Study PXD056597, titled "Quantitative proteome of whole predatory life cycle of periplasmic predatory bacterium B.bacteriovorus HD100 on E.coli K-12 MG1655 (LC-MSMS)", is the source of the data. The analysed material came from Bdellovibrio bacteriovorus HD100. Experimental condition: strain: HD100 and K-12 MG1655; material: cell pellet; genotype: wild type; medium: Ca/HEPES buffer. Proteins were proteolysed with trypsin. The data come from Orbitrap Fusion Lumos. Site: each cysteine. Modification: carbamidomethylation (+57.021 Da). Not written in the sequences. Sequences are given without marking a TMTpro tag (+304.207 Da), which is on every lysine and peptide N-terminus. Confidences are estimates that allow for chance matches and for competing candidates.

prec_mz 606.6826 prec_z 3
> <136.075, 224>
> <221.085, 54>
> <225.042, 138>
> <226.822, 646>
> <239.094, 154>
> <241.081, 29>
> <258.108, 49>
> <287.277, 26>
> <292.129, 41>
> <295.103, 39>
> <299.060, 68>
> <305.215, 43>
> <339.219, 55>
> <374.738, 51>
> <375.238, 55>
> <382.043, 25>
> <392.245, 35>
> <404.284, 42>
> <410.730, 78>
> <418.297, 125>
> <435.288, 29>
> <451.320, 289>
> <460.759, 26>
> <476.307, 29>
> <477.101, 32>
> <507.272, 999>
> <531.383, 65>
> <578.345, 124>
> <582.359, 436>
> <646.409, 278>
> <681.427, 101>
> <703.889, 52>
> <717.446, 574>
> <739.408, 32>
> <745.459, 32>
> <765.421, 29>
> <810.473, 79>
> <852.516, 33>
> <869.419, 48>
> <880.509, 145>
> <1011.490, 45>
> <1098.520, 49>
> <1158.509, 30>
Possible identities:
* IIDAYQEVMK	99%
Calculated mass: 1817.0254 Da | Intensity explained: 45% | Backbone bonds with an ion: 9 of 9 | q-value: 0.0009 | Taxon: Bdellovibrio bacteriovorus | Precursor neutral mass: 1817.026 Da | Order not fixed by the main ion series: none
Annotated peaks: [(451.320, "y1 +K"), (582.359, "y2 +M"), (681.427, "y3 +V"), (810.473, "y4 +E"), (418.297, "b1 +I"), (531.383, "b2 +I"), (646.409, "b3 +D"), (717.446, "b4 +A"), (880.509, "b5 +Y"), (460.759, "y5-H2O²⁺"), (852.516, "a5"), (258.108, "int. QE"), (292.129, "int. YQ"), (136.075, "Imm-Y"), (305.215, "intact tag")]